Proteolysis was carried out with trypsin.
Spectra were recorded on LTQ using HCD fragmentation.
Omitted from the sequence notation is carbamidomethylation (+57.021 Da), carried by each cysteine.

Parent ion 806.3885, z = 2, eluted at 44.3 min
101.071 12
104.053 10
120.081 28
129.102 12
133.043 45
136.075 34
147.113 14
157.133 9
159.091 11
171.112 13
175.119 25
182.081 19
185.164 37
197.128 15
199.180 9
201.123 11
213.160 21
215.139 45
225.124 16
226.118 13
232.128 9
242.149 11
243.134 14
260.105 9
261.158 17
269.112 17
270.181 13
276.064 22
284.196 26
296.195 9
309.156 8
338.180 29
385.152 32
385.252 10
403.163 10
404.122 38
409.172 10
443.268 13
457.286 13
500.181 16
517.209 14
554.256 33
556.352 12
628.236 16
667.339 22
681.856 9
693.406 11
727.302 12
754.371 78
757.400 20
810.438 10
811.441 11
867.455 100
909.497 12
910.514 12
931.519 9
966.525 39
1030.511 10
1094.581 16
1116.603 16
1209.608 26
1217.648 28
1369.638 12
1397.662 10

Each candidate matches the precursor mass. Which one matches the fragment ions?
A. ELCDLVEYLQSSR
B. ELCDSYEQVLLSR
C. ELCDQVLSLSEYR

C, peptide ELCDQVLSLSEYR. b and y ions matched to peaks: 6 for A, 6 for B and 12 for C.

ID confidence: very high, 99%
Annotated peaks: 867.455 -> y7, 754.371 -> y6, 215.139 -> a2, 133.043 -> immonium C(cam), 966.525 -> y8, 404.122 -> CDQ internal, 185.164 -> VL-CO internal, 136.075 -> immonium Y, 554.256 -> y4, 385.152 -> b3-H2O, 338.180 -> y2, 1209.608 -> y10, 175.119 -> y1, 667.339 -> y5, 276.064 -> CD internal, 213.160 -> VL internal, 1094.581 -> y9, 628.236 -> b5-H2O, 225.124 -> b2-H2O, 500.181 -> b4-H2O, 517.209 -> LCDQ internal, 243.134 -> b2, 727.302 -> b6-H2O, 1369.638 -> y11, 101.071 -> immonium Q, 201.123 -> LS internal, 403.163 -> b3